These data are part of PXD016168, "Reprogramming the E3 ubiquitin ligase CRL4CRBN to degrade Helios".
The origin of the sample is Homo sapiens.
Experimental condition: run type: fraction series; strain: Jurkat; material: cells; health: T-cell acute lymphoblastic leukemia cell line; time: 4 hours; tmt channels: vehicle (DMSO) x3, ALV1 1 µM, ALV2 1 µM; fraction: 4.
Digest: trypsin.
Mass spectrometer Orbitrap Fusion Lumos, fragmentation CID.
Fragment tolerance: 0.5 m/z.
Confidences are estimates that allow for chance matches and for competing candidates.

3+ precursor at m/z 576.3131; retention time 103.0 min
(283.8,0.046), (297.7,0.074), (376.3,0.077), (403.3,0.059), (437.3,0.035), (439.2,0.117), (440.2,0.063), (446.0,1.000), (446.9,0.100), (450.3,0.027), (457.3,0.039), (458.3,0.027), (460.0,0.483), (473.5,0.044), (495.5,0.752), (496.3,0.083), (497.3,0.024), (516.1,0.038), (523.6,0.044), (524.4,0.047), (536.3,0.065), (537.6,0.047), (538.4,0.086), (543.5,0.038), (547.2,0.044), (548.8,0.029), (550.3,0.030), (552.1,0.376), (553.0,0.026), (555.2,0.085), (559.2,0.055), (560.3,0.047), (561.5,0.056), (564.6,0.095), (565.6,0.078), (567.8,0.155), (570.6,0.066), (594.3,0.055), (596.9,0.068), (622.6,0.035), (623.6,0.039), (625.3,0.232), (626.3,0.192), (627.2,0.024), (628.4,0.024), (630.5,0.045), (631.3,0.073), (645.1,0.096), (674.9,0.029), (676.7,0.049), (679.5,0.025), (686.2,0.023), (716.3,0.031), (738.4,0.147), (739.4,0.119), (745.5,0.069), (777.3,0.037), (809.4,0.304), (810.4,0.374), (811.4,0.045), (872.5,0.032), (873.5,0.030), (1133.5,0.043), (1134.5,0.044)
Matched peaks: y3 +YTR (439.2) | y4 +W (625.3) | y5 +L (738.4) | y6 +A (809.4) | y10 (1133.5) | b2 +(+229.16)-NL (457.3) | b3 +H (594.3) | b6^2+ +GD(-18.01)G (403.3) | b7^2+ +I (460.0) | b8^2+ +A (495.5) | b9^2+ +L (552.1) | b10^2+ +W (645.1)
Suggested sequence: (+229.16)-NLHGD(-18.01)GIALWYTR - fairly high
Monoisotopic mass: 1725.9154 Da
Explained intensity: 39%
Cleavages seen: 7 of 12
Observed mass: 1725.917 Da